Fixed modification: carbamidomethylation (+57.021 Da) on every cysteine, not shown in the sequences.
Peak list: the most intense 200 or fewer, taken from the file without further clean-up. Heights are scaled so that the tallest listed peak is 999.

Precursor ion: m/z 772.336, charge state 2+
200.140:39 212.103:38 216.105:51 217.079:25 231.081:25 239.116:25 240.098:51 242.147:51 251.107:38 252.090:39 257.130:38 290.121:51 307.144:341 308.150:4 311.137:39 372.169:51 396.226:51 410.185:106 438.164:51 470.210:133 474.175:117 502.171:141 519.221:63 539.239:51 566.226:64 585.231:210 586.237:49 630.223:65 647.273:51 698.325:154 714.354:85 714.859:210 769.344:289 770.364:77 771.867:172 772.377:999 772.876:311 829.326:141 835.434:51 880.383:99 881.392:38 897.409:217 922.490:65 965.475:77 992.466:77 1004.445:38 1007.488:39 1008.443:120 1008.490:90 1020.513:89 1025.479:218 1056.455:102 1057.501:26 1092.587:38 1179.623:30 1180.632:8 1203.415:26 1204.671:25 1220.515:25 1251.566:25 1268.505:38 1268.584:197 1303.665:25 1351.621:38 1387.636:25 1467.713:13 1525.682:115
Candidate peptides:
1) QM(ox)GWQQALDYCK (prob. 99%)
Mods: oxidation on M2
Theoretical neutral mass: 1542.6595 Da
Matched intensity: 44%
Bond coverage: 8 of 11
From protein: C-type lectin domain-containing protein (LOC110491340, A0A060XZ77)
Position in protein: 51-62
Measured neutral mass: 1542.657 Da
Residues the ladder does not order: Q1-M2, G3-W4, C11-K12
Peak annotations: 307.144 y_2, 769.344 y_6, 1025.479 y_8, 897.409 y_7, 585.231 y_4, 1268.584 y_10, 698.325 y_5, 502.171 b_4-NH3, 829.326 b_7-NH3, 470.210 y_3, 1008.443 y_8-NH3, 1056.455 b_9-H2O, 880.383 y_7-NH3, 630.223 b_5-NH3, 372.169 int. GWQ, 647.273 b_5, 290.121 y_2-NH3, 586.237 y_4 isotope, 1007.488 y_8-H2O, 212.103 b_2-CH4SO, 1351.621 y_11-CH4SO, 881.392 y_7-NH3 isotope, 1220.515 b_10-NH3, 1251.566 y_10-NH3, 308.150 y_2 isotope

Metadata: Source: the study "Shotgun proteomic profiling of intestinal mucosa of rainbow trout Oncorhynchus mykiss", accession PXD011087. This sample is of Oncorhynchus mykiss origin. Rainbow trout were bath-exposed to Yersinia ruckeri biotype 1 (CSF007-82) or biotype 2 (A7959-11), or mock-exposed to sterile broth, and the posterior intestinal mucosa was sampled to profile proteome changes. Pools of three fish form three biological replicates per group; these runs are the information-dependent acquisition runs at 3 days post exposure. Sample conditions: material: posterior intestinal mucosa; treatment: mock exposure (sterile tryptic soya broth); time: 3 days post exposure; extract: FASP tryptic digest. Enzyme: trypsin. Acquisition instrument: TripleTOF 5600.